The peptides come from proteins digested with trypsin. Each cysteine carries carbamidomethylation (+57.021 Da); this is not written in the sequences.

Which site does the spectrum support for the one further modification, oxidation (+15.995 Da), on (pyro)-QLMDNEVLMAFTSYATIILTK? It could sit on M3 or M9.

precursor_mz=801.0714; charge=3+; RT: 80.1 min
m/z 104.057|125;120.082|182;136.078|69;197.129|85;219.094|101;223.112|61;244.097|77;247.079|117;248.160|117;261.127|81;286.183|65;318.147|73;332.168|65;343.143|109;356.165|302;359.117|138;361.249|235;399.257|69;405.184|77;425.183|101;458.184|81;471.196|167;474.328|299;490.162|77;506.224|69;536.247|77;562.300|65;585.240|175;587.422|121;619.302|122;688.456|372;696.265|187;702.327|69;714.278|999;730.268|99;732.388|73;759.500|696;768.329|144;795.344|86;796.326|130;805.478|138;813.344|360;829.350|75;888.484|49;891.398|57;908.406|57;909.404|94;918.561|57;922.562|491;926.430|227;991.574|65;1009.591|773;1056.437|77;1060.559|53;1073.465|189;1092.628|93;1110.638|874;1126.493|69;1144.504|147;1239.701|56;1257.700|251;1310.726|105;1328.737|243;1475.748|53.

Modification site M9, peptide (pyro)-QLMDNEVLM(ox)AFTSYATIILTK. The signal assigned to b3+ at 356.165, b6+ at 714.278 and b7+ at 813.344 is compatible with M9 and not with M3.

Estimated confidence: 99%
Explained peaks: F immonium (120.08), Y immonium (136.08), a2+ (197.13), y2+ (248.16), internal LM(ox) (261.13), b3+ (356.17), internal DNE (359.12), y3+ (361.25), internal ATII (399.26), b4+ (471.20), y4+ (474.33), internal MDNE (490.16), b5+ (585.24), y5+ (587.42), y6+ (688.46), b6-H2O+ (696.27), b6+ (714.28), y7+ (759.50), b7-H2O+ (795.34), b7-NH3+ (796.33), b7+ (813.34), b8-H2O+ (908.41), b8-NH3+ (909.40), y8+ (922.56), b8+ (926.43), y9-H2O+ (991.57), y9+ (1009.59), b9-NH3+ (1056.44), b9+ (1073.47), y10-H2O+ (1092.63), y10+ (1110.64), b10-H2O+ (1126.49), b10+ (1144.50), y11-H2O+ (1239.70), y11+ (1257.70), y12-H2O+ (1310.73), y12+ (1328.74)